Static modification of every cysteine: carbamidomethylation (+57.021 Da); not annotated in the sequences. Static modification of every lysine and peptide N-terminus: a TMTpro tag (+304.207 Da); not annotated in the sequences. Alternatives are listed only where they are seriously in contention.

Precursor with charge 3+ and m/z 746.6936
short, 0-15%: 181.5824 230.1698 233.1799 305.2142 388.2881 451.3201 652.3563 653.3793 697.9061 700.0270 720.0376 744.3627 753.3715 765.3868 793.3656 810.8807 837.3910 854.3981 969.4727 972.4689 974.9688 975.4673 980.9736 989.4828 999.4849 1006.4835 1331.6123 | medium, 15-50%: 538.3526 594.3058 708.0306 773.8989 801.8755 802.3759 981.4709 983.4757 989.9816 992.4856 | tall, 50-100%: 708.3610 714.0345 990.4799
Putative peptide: SSDNERGPS(ph)RDDSK, 0.90
Theoretical neutral mass: 2237.0571 Da; Precursor mass error: +0.9 ppm; Intensity explained: 36%; Backbone bonds with an ion: 5 of 13; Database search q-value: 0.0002; Neutral mass: 2237.059 Da
Peak labels: 305.2142 -> intact tag, 451.3201 -> y1, 538.3526 -> y2, 594.3058 -> b3, 652.3563 -> y9-H3PO4++, 653.3793 -> y3, 714.0345 -> precursor-H3PO4+++, 744.3627 -> b11-H3PO4++, 773.8989 -> y11-H3PO4++, 801.8755 -> b12-H3PO4++, 802.3759 -> b12-H3PO4++ isotope, 837.3910 -> b5

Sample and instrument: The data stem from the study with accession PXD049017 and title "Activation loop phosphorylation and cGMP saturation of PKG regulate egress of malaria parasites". The sample originates from Plasmodium falciparum 3D7. The sample: strain: 3D7; material: schizonts; treatment: compound 2 for 2 h then washout for 15 min; extract: phosphopeptides (SMOAC TiO2 and Fe-NTA), high pH reversed-phase fraction; tmt mix: PKG-GFP control, pkg T695A and pkg T695E lines (rapamycin treated), 3 biological x 2 technical replicates; fraction: 4. For digestion, trypsin was used. Run on Orbitrap Eclipse, fragmented with HCD.